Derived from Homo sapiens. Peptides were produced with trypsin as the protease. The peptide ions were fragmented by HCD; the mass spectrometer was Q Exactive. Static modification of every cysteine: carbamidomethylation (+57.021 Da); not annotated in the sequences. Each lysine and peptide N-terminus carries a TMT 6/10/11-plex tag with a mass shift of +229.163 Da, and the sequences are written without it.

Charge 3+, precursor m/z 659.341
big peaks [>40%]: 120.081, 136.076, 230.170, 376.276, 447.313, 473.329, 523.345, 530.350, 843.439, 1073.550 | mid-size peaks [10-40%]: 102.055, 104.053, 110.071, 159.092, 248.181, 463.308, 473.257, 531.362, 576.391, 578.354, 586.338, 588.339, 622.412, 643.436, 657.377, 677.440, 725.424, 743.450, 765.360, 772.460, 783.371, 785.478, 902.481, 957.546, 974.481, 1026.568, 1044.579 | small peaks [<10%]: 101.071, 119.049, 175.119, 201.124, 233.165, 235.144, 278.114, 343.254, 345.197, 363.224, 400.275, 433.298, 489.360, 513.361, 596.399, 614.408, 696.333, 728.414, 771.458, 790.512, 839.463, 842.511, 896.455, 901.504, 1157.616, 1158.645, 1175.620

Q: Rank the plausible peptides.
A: DQLAADMYNFMAK [firm]

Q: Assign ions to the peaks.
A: 101.071 = imm(Q), 104.053 = imm(M), 120.081 = imm(F), 136.076 = imm(Y), 230.170 = tag ion, 345.197 = b1, 376.276 = y1, 447.313 = y2, 473.257 = b2, 578.354 = y3, 586.338 = b3, 657.377 = b4, 725.424 = y4, 728.414 = b5, 839.463 = y5, 843.439 = b6, 974.481 = b7

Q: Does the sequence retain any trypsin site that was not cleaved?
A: None were missed.